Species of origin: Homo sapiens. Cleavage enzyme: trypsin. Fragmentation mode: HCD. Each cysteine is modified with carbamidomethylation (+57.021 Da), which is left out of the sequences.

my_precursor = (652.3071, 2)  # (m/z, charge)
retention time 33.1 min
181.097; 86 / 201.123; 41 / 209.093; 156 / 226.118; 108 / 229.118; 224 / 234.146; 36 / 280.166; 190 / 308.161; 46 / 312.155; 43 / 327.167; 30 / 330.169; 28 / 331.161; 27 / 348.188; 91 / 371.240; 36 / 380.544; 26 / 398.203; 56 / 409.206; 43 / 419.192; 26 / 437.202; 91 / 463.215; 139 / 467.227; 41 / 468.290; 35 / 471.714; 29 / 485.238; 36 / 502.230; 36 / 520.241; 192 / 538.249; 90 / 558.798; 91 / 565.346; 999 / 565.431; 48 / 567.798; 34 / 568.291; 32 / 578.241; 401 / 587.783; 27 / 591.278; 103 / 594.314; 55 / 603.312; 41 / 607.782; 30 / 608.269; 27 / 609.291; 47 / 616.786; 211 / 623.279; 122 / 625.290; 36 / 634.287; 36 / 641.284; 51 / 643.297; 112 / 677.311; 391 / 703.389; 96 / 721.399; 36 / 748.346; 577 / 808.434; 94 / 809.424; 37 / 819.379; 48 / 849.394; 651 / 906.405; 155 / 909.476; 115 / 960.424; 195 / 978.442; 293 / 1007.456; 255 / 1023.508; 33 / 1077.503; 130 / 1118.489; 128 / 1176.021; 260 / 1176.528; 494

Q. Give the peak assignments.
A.
- 201.123: VE-CO internal
- 209.093: b2-H2O
- 229.118: VE internal
- 234.146: y2
- 308.161: b3-H2O
- 312.155: VET-H2O internal
- 330.169: VET internal
- 331.161: y3-NH3
- 348.188: y3
- 437.202: b4-H2O
- 463.215: y4
- 538.249: b5-H2O
- 578.241: y5
- 587.783: y11^2
- 609.291: b6-H2O
- 643.297: p-H2O^2
- 677.311: y6
- 748.346: y7
- 849.394: y8
- 960.424: y9-H2O
- 978.442: y9
- 1077.503: y10

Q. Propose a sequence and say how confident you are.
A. EPVETAVDN[+0.9840]NSK (confident)

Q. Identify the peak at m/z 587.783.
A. The identity of the m/z 587.783 peak is y11^2: the last 11 residues (PVETAVDNNSK), charge 2+.